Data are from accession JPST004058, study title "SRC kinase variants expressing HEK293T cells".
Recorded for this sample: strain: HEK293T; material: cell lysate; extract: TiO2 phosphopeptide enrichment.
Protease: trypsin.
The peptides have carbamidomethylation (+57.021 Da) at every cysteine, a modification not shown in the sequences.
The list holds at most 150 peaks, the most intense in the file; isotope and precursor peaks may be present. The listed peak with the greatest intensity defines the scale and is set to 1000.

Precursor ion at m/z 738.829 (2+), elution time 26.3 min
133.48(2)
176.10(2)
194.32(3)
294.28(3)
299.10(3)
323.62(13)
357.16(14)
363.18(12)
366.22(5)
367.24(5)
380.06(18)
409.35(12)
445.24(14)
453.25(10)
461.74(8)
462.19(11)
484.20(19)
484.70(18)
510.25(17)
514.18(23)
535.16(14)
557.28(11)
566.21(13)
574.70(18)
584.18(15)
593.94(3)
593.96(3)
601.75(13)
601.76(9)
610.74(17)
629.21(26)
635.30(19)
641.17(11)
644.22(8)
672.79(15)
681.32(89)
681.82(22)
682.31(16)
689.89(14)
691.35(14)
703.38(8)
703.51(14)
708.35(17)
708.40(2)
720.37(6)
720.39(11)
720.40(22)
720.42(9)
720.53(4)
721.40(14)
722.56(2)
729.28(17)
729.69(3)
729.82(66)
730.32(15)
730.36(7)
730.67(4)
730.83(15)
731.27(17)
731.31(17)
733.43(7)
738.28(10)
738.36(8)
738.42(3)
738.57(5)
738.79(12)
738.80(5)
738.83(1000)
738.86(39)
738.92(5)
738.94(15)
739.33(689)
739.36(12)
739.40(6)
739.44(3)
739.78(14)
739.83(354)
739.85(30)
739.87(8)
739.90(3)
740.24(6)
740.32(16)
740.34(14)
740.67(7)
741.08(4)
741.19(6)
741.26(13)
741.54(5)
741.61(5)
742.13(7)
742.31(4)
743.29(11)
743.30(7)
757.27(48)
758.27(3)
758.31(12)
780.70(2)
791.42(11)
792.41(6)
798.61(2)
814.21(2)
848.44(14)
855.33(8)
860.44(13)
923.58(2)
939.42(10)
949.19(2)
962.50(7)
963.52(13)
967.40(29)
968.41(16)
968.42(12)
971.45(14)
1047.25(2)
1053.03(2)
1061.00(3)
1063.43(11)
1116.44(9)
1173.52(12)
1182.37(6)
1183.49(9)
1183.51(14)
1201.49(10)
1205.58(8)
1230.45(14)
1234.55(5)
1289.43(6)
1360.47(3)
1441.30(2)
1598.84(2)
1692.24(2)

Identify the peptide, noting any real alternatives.
DRY(+79.97)GGQPLFSEK [confident]

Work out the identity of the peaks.
510.25 (y4); 720.40 (y6 +PL); 848.44 (y7 +Q); 453.25 (y8++ +G); 962.50 (y9 +G); 681.32 (y11++ +RY(+79.97)); 629.21 (b5); 757.27 (b6 +Q); 967.40 (b8 +PL); 484.20 (b8++); 1201.49 (b10 +FS); 672.79 (y11-NH3++); 1183.49 (b10-H2O); 729.28 (a6); 729.82 (p-H2O++); 738.83 (p++); 445.24 (int PLFS); 514.18 (int RY(+79.97)GG); 484.70 (b8++ isotope); 681.82 (y11++ isotope); 721.40 (y6 isotope); 730.32 (p-H2O++ isotope); 730.83 (p-H2O++ 2nd isotope); 758.27 (b6 isotope); 968.41 (b8 isotope)